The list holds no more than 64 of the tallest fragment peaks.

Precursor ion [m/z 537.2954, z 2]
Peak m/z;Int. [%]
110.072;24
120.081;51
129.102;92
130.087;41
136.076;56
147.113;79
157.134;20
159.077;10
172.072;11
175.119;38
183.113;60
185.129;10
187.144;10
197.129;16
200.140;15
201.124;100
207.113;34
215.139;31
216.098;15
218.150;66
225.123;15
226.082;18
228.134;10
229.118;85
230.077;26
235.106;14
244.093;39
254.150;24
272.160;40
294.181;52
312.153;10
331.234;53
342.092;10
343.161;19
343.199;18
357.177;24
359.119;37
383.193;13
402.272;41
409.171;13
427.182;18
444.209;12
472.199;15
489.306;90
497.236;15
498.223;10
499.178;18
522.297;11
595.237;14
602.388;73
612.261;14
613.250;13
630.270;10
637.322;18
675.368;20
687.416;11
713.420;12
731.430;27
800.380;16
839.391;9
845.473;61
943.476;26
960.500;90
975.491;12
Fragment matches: 147.113 [y1 +K]; 218.150 [y2 +A]; 331.234 [y3 +L]; 402.272 [y4 +A]; 489.306 [y5 +S]; 602.388 [y6 +L]; 731.430 [y7 +E]; 845.473 [y8 +N]; 960.500 [y9 +D]; 229.118 [b2 +ID]; 343.161 [b3 +N]; 129.102 [y1-H2O]; 130.087 [y1-NH3]; 200.140 [y2-H2O]; 713.420 [y7-H2O]; 943.476 [y9-NH3]; 201.124 [a2]; 157.134 [internal AL-CO]; 159.077 [internal SA]; 185.129 [internal AL]; 216.098 [internal NE-CO]; 226.082 [internal NE-H2O]; 230.077 [internal DN]; 244.093 [internal NE]; 254.150 [internal LSA-H2O]; 272.160 [internal LSA]; 343.199 [internal SALA]; 357.177 [internal NEL]; 359.119 [internal DNE]; 444.209 [internal NELS]
Top hit: IDNELSALAK, near certain, 99%
Share of listed intensity explained: 65% | Bond coverage: 9 of 9 | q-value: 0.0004 | Source protein: MICOS complex subunit MIC60 (LOC118270324, A0A9R0D698) | Organism: Spodoptera frugiperda | Residues the ladder does not order: none

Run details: Organisms in this study: Spodoptera frugiperda and Trichoplusia ni. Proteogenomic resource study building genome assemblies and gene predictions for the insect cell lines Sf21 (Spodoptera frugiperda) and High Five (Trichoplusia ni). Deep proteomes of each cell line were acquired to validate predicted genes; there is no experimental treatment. The proteins were cleaved with trypsin. Where isotope peaks gave a fragment's charge, it was converted to its singly charged m/z.